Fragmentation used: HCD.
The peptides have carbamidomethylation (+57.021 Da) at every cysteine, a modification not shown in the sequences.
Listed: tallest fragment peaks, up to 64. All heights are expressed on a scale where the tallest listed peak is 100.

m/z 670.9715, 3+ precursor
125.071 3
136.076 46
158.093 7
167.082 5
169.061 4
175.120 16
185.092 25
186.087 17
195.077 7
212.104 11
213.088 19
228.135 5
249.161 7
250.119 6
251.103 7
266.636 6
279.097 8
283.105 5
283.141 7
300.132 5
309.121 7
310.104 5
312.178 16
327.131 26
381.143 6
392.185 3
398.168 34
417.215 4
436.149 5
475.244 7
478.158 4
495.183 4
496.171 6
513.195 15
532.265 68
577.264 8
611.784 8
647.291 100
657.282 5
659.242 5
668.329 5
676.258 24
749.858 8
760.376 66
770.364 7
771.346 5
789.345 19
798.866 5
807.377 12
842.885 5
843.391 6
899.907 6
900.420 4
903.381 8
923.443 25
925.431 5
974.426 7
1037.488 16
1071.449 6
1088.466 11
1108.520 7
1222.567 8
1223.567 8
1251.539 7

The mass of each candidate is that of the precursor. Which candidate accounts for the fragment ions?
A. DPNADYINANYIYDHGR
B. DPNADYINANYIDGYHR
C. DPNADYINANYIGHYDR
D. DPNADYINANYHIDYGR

The answer is DPNADYINANYIDGYHR, option B. Looking at matched b and y ions, we get 23 for A, 27 for B, 23 for C and 22 for D.

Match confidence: near certain, 98%
Labelled peaks: 136.076 -> immonium Y, 158.093 -> y1-NH3, 175.120 -> y1, 185.092 -> a2, 186.087 -> int. NA, 195.077 -> b2-H2O, 212.104 -> int. PN, 213.088 -> b2, 228.135 -> int. IN, 251.103 -> int. DY-CO, 266.636 -> y4++, 279.097 -> int. DY, 283.141 -> int. PNA, 300.132 -> int. NAN, 309.121 -> b3-H2O, 310.104 -> b3-NH3, 312.178 -> y2, 327.131 -> b3, 381.143 -> b4-NH3, 392.185 -> int. DYI, 398.168 -> b4, 475.244 -> y3, 495.183 -> b5-H2O, 496.171 -> b5-NH3, 513.195 -> b5, 532.265 -> y4, 611.784 -> y10++, 647.291 -> y5, 668.329 -> y11++, 676.258 -> b6, 749.858 -> y12++, 760.376 -> y6, 789.345 -> b7, 798.866 -> y13-NH3++, 807.377 -> y13++, 842.885 -> y14++, 843.391 -> y14++ isotope, 899.907 -> y15++, 903.381 -> b8, 923.443 -> y7, 974.426 -> b9, 1037.488 -> y8, 1071.449 -> b10-NH3, 1088.466 -> b10, 1108.520 -> y9, 1222.567 -> y10, 1223.567 -> y10 isotope, 1251.539 -> b11